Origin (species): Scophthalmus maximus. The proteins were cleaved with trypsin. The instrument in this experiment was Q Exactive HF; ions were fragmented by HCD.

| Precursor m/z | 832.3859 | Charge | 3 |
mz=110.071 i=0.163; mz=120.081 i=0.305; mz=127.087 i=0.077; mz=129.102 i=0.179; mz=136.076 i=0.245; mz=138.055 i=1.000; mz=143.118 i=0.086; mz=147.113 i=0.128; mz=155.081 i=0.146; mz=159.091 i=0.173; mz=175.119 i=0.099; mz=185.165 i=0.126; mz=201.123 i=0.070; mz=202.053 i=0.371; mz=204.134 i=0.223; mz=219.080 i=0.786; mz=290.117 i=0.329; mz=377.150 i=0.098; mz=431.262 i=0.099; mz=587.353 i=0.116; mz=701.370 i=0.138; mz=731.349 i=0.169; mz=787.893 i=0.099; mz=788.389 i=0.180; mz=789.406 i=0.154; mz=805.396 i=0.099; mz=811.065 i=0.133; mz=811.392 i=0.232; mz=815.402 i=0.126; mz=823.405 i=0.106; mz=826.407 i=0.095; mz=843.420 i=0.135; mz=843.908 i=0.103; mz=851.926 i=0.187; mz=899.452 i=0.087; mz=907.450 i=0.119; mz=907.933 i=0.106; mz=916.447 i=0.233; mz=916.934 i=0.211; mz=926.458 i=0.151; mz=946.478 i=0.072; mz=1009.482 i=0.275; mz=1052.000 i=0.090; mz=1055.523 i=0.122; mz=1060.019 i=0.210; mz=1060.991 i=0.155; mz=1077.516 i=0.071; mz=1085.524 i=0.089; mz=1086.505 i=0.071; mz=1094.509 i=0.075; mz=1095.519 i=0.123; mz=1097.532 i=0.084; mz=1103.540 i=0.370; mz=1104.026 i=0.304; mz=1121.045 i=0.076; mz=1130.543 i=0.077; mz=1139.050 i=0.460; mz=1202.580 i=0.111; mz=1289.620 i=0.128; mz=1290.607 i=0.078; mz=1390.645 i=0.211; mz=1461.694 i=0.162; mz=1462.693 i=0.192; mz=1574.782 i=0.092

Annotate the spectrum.
110.07: imm(H)
120.08: imm(F)
129.10: y_1-H2O
147.11: y_1
155.08: b_2-CH4SO
159.09: imm(W)
204.13: y_2
219.08: b_2
290.12: b_3
377.15: b_4
431.26: y_4
587.35: y_6
731.35: y_14 2+
787.89: y_15 2+
788.39: y_15 2+ isotope
789.41: y_8
843.42: y_16-NH3 2+
851.93: y_16 2+
907.45: y_17-H2O 2+
907.93: y_17-NH3 2+
916.45: y_17 2+
926.46: y_9
1009.48: y_18 2+
1055.52: y_10
1060.02: y_19 2+
1094.51: y_20-H2O 2+
1103.54: y_20 2+
1130.54: y_21-NH3 2+
1139.05: y_21 2+
1202.58: y_11
1289.62: y_12
1390.65: y_13
1461.69: y_14
1462.69: y_14 isotope
1574.78: y_15

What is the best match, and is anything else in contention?
1. AM[Oxidation]ASTWEQLATSFEHSDGVNIGK (0.99)

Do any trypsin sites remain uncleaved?
It has none.

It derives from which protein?
Thioredoxin domain-containing protein 5 (SMAX5B_001991, A0A2U9CW52), residues 235 to 257 (shared; other genes: 1).